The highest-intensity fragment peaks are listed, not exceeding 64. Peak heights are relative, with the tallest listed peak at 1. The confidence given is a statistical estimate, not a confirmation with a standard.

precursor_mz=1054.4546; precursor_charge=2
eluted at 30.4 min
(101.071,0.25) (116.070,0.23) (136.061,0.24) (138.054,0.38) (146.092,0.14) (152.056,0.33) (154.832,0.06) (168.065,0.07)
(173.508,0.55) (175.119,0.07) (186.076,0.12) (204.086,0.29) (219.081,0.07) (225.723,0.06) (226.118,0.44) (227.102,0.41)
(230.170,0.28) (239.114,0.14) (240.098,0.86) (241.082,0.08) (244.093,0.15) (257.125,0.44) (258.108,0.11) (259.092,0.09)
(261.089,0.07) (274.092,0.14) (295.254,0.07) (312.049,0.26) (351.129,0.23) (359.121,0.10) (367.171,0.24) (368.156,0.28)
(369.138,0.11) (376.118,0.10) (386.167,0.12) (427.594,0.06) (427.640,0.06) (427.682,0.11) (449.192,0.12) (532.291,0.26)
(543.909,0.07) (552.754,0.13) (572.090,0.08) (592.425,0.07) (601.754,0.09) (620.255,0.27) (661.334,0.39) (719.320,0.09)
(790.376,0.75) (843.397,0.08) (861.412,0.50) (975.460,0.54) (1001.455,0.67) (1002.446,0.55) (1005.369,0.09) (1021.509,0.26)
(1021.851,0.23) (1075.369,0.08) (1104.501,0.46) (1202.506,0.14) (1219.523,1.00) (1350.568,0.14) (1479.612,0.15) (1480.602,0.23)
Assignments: 101.07 immonium Q; 116.07 y1; 226.12 y2-H2O; 227.10 y2-NH3; 230.17 tag ion; 359.12 internal-NED; 368.16 internal-EQQ-H2O; 376.12 internal-EDM; 386.17 internal-EQQ; 532.29 b4; 661.33 b5; 790.38 b6; 843.40 b7-H2O; 861.41 b7; 975.46 b8; 1104.50 b9; 1202.51 b10-NH3; 1219.52 b10; 1350.57 b11; 1479.61 b12
Assignment: [+229.1629]-GSGTEEANEDMEEQQQP [0.90]
Modifications: a TMT 6/10/11-plex tag on the N-terminus; Calculated monoisotopic mass: 2106.8851 Da; Precursor mass error: +4.5 ppm; Explained intensity: 43%; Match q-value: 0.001; Precursor neutral mass: 2106.895 Da; Termini: one end was not made by the enzyme

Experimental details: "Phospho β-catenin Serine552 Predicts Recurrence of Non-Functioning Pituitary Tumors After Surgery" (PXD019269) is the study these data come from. The sample was prepared from Homo sapiens. Conditions of this sample: material: pituitary tumour tissue; clinical group: non-functioning pituitary tumour; extract: TiO2 phosphopeptide enrichment; tmt channels: non-invasive/non-recurrent (126), invasive (127, 129), recurrent (130); fraction: bRPLC fraction 7. Proteolysis was carried out with trypsin. Fragmentation: HCD; instrument: LTQ Orbitrap.